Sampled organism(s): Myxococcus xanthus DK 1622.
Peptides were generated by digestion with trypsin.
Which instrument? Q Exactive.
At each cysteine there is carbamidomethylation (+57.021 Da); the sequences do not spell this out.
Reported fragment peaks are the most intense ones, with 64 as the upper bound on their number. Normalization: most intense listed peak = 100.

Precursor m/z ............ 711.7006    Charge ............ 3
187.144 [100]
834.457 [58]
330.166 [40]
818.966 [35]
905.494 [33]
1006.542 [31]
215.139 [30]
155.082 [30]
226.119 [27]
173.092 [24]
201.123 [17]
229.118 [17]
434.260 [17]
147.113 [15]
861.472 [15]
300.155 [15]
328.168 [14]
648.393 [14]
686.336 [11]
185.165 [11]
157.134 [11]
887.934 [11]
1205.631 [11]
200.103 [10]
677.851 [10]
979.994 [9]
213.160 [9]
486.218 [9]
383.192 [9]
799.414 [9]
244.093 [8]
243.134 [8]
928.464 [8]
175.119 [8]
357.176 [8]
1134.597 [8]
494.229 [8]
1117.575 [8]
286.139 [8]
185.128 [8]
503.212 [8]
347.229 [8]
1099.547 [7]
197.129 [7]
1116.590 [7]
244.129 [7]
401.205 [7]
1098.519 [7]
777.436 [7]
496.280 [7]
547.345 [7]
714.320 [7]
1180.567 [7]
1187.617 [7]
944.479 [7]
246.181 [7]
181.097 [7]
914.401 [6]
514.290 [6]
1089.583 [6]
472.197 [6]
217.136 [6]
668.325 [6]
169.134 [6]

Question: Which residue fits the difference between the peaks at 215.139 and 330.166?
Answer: Gap of 115.027 observed, consistent with residue mass 115.027 for aspartate (D).

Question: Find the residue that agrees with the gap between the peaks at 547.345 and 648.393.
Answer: The interval measures 101.048 and matches threonine (T), residue mass 101.048.

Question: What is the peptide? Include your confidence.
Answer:
1. TIDLAGDLEAQTAGETLSSLK [very strong, 98%]

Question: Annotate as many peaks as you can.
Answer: 187.144 [a2], 834.457 [y8], 330.166 [b3], 905.494 [y9], 1006.542 [y10], 215.139 [b2], 155.082 [internal TA-H2O], 173.092 [internal TA], 201.123 [internal LS], 229.118 [internal ID], 434.260 [y4], 147.113 [y1], 300.155 [internal DLA], 648.393 [y6], 686.336 [b7], 157.134 [internal LA-CO], 1205.631 [y12], 200.103 [internal AQ], 799.414 [b8], 244.093 [internal AGD], 243.134 [internal LE], 928.464 [b9], 357.176 [internal DLAG], 1134.597 [y11], 1117.575 [y11-NH3], 286.139 [internal GDL], 185.128 [internal LA], 347.229 [y3], 197.129 [b2-H2O], 1116.590 [y11-H2O], 401.205 [internal GETL], 777.436 [y7], 496.280 [b5-H2O], 547.345 [y5], 1187.617 [y12-H2O], 514.290 [b5], 668.325 [b7-H2O]